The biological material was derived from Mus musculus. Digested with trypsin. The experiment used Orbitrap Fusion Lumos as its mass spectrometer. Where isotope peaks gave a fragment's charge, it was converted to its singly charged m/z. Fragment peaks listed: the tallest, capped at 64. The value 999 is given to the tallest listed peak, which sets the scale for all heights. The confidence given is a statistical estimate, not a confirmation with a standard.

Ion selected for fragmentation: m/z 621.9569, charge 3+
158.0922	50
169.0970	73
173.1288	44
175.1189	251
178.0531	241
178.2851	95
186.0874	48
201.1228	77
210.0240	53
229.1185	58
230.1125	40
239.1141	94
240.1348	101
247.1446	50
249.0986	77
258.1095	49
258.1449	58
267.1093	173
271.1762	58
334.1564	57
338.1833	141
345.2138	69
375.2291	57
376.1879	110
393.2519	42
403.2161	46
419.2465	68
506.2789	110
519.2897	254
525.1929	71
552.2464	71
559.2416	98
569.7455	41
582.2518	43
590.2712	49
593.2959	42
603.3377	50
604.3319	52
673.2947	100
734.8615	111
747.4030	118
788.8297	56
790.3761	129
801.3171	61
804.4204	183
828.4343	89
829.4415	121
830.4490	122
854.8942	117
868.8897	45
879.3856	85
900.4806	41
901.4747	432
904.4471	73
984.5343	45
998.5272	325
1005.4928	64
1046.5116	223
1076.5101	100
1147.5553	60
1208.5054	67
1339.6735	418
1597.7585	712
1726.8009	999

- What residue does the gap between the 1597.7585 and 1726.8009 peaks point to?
  It works out to 129.0424, which fits glutamate (E) (residue mass 129.0426).

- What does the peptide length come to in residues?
  Peptide length = 16 residues.

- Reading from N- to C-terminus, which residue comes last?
  Arginine, written R.

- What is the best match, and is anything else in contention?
  HEEEHRPSDLDSGSIR
Match probability: 99%
Alternative assignments: none

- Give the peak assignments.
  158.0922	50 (y_1-NH3)
169.0970	73 (?)
173.1288	44 (int SI-CO)
175.1189	251 (y_1)
178.0531	241 (?)
178.2851	95 (?)
186.0874	48 (?)
201.1228	77 (int SI)
210.0240	53 (?)
229.1185	58 (int DL)
230.1125	40 (?)
239.1141	94 (a_2)
240.1348	101 (int GSI-H2O)
247.1446	50 (?)
249.0986	77 (b_2-H2O)
258.1095	49 (?)
258.1449	58 (int GSI)
267.1093	173 (b_2)
271.1762	58 (y_2-NH3)
334.1564	57 (?)
338.1833	141 (?)
345.2138	69 (?)
375.2291	57 (?)
376.1879	110 (?)
393.2519	42 (?)
403.2161	46 (?)
419.2465	68 (?)
506.2789	110 (?)
519.2897	254 (y_5)
525.1929	71 (b_4)
552.2464	71 (?)
559.2416	98 (b_9 2+)
569.7455	41 (?)
582.2518	43 (?)
590.2712	49 (?)
593.2959	42 (y_11-NH3 2+)
603.3377	50 (?)
604.3319	52 (?)
673.2947	100 (b_11 2+)
734.8615	111 (y_13 2+)
747.4030	118 (y_7)
788.8297	56 (b_14 2+)
790.3761	129 (y_14-H2O 2+)
801.3171	61 (?)
804.4204	183 (?)
828.4343	89 (?)
829.4415	121 (?)
830.4490	122 (?)
854.8942	117 (y_15-H2O 2+)
868.8897	45 (?)
879.3856	85 (?)
900.4806	41 (?)
901.4747	432 (?)
904.4471	73 (?)
984.5343	45 (?)
998.5272	325 (?)
1005.4928	64 (?)
1046.5116	223 (y_10)
1076.5101	100 (?)
1147.5553	60 (?)
1208.5054	67 (?)
1339.6735	418 (y_12)
1597.7585	712 (y_14)
1726.8009	999 (y_15)

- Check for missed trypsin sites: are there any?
  No.